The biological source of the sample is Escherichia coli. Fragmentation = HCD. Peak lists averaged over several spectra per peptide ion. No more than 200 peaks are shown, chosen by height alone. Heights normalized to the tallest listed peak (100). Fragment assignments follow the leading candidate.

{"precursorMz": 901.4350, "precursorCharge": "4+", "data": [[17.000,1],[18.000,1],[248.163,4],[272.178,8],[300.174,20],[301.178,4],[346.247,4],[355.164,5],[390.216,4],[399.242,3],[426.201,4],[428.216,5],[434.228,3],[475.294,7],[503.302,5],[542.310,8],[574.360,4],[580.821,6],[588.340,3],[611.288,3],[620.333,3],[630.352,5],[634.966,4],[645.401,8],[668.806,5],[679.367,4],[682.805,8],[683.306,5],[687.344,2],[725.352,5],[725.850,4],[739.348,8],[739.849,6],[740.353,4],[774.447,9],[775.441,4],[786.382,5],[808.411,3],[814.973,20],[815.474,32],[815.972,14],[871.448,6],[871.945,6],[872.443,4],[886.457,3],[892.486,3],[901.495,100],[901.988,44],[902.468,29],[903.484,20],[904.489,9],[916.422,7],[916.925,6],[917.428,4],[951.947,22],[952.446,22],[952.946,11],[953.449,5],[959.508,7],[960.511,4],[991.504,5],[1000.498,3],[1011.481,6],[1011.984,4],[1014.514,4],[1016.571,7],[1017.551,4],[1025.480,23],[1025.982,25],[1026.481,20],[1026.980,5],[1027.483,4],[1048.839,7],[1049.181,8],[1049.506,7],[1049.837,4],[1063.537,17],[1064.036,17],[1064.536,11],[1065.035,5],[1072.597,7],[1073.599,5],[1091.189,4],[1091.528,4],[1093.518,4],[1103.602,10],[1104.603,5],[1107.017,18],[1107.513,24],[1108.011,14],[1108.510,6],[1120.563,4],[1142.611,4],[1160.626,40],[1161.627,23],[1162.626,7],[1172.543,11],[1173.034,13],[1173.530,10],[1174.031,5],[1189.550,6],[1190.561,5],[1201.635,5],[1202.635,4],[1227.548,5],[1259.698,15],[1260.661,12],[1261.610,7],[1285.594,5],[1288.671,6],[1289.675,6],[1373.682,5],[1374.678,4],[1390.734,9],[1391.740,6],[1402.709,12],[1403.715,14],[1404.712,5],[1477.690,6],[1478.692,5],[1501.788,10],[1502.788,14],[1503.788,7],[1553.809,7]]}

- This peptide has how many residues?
  The peptide is 32 residues long.

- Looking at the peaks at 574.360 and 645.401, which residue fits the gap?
  Subtraction gives 71.041, which matches the residue mass of alanine (A) (71.037).

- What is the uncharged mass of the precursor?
  It is 3601.711 Da, since (m/z − 1.00728) × 4 gives that value.

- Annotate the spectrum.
  346.25: y3, 355.16: internal-PEQ, 390.22: b4, 426.20: internal-PEQA, 475.29: y4, 503.30: b5, 574.36: y5, 580.82: y11^2+, 611.29: b16^3+, 630.35: y12^2+, 634.97: b17^3+, 645.40: y6, 682.81: b12^2+, 683.31: b12^2+ isotope, 739.35: b13^2+, 739.85: b13^2+ isotope, 740.35: b13^2+ 2nd isotope, 774.45: y7, 775.44: y7 isotope, 886.46: y16^2+, 903.48: y8, 904.49: y8 isotope, 916.42: b16^2+, 916.93: b16^2+ isotope, 917.43: b16^2+ 2nd isotope, 951.95: b17^2+, 952.45: b17^2+ isotope, 952.95: b17^2+ 2nd isotope, 953.45: b17^2+ 3rd isotope, 1016.57: y9, 1025.48: b18^2+, 1025.98: b18^2+ isotope, 1026.48: b18^2+ 2nd isotope, 1026.98: b18^2+ 3rd isotope, 1063.54: y19^2+, 1064.04: y19^2+ isotope, 1064.54: y19^2+ 2nd isotope, 1065.04: y19^2+ 3rd isotope, 1103.60: y10, 1104.60: y10 isotope, 1107.02: b19^2+, 1107.51: b19^2+ isotope, 1108.01: b19^2+ 2nd isotope, 1108.51: b19^2+ 3rd isotope, 1142.61: y11-H2O, 1160.63: y11, 1161.63: y11 isotope, 1162.63: y11 2nd isotope, 1172.54: b20^2+, 1173.03: b20^2+ isotope, 1173.53: b20^2+ 2nd isotope, 1174.03: b20^2+ 3rd isotope, 1227.55: b11, 1259.70: y12, 1285.59: b23-NH3^2+, 1390.73: y13, 1391.74: y13 isotope, 1477.69: b13, 1478.69: b13 isotope, 1553.81: y14

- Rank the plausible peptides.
  GFKGIMEGEYDHLPEQAFYMVGSIEEAVEKAK 0.99

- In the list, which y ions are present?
  y3, y4, y5, y6, y7, y8, y9, y10, y11, y12, y13, y14, y16 and y19.

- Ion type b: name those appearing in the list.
  b4, b5, b11, b12, b13, b16, b17, b18, b19 and b20.